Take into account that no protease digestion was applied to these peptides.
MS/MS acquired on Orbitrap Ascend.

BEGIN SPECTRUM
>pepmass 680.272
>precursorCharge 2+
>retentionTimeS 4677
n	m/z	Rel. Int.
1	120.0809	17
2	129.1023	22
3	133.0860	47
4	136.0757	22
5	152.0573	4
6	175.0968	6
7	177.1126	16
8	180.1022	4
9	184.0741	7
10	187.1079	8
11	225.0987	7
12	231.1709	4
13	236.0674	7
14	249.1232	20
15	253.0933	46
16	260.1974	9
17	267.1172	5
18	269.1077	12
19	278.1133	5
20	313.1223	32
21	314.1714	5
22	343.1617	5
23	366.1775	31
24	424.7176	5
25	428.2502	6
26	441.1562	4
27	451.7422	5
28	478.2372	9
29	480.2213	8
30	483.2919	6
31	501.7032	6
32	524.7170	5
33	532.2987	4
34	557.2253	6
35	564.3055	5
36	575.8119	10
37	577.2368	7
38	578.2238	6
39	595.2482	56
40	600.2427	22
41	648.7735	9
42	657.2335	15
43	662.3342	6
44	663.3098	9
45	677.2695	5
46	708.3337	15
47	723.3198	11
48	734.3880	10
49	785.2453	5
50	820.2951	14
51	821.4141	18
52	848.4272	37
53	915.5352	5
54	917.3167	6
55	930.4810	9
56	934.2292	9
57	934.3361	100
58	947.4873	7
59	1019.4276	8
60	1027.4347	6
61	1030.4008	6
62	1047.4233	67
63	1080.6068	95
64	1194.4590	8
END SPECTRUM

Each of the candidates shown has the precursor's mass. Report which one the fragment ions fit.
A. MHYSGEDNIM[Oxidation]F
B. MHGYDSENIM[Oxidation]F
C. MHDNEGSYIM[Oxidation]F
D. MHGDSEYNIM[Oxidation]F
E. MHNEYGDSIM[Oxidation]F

D = MHGDSEYNIM[Oxidation]F. Matched b and y ions: 6 for A, 6 for B, 5 for C, 8 for D and 5 for E.

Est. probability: 0.99
Fragment assignments: 120.08 (Imm-F), 136.08 (Imm-Y), 249.12 (y_2-CH4SO), 269.11 (b_2), 313.12 (y_2), 441.16 (b_4), 657.23 (b_6), 820.30 (b_7), 917.32 (b_8-NH3), 934.34 (b_8), 1019.43 (a_9), 1027.43 (y_9-CH4SO), 1030.40 (b_9-NH3), 1047.42 (b_9), 1194.46 (b_10)